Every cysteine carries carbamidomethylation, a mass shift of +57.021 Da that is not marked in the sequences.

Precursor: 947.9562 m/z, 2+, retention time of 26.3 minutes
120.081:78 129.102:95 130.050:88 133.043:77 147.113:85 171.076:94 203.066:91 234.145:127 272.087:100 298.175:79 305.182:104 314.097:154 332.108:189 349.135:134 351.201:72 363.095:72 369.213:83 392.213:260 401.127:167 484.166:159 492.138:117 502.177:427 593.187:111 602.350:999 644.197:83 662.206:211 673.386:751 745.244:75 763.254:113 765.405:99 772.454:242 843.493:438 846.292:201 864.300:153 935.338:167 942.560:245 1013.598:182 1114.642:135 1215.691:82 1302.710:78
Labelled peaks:
129.10	y1-H2O+
133.04	immonium C(cam)
147.11	y1+
234.15	y2+
298.18	int PLS
305.18	y3+
369.21	int APLS
392.21	y4+
602.35	y6+
673.39	y7+
772.45	y8+
843.49	y9+
942.56	y10+
1013.60	y11+
1114.64	y12+
1215.69	y13+
First choice: [+43.0058]-SSNCTSTTAVAVAPLSASK, probable, 90%
Formula: C76H131N23O31S | Theoretical neutral mass: 1893.9102 Da | Precursor mass error: -6.5 ppm | Share of listed intensity explained: 55% | Backbone bonds with an ion: 12 of 18 | From protein: Phosphatidylinositol 5-phosphate 4-kinase type-2 beta (PIP4K2B, P78356) | Protein positions: 2-20 | Precursor neutral mass: 1893.898 Da | Order not fixed by the main ion series: S1-S6, P14-L15

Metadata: Biological source: Homo sapiens. Experimental condition: run type: fraction series; material: post-mortem brain tissue; clinical group: dementia; fraction: ERLIC fraction 14. The proteins underwent trypsin digestion. Fragmentation by HCD.